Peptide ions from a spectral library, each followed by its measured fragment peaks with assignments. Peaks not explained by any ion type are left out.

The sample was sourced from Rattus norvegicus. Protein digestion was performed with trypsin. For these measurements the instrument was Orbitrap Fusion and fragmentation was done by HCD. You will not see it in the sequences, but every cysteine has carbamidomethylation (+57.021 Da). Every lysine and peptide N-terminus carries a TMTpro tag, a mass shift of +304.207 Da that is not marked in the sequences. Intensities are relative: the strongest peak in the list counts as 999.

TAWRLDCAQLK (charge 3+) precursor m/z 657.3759
159.09	199	imm W
305.21	528	whole tag
360.13	121	internal CAQ
406.26	230	b1
451.32	999	y1
477.30	420	b2
524.30	395	b6^2+
564.40	397	y2
663.38	192	b3
802.45	288	b4-NH3
906.50	356	y5-NH3
923.53	171	y5
1030.56	140	b6-NH3
1047.59	259	b6
Reliability: very strong

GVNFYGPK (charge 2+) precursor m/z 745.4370
120.08	81	imm F
136.08	159	imm Y
155.08	71	internal GP
214.12	64	internal VN
305.21	563	whole tag
334.24	61	a1
362.24	731	b1
433.31	325	a2
451.32	999	y1
461.30	447	b2
548.37	752	y2
575.35	675	b3
605.39	931	y3
694.42	532	a4
722.42	686	b4
768.46	372	y4
857.48	286	a5
885.48	278	b5
915.52	79	y5
942.50	246	b6
1029.57	94	y6
Reliability: very strong

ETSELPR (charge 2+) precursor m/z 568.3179
158.09	279	y1-NH3
175.12	897	y1
255.15	898	y2-NH3
272.17	756	y2
305.21	393	whole tag
368.23	152	y3-NH3
385.26	883	y3
434.26	281	b1
535.30	161	b2
559.32	277	precursor-H2O^2+
604.33	134	b3-H2O
622.34	206	b3
702.38	660	y6
723.38	205	a4
733.37	155	b4-H2O
751.38	999	b4
864.46	207	b5
Reliability: very strong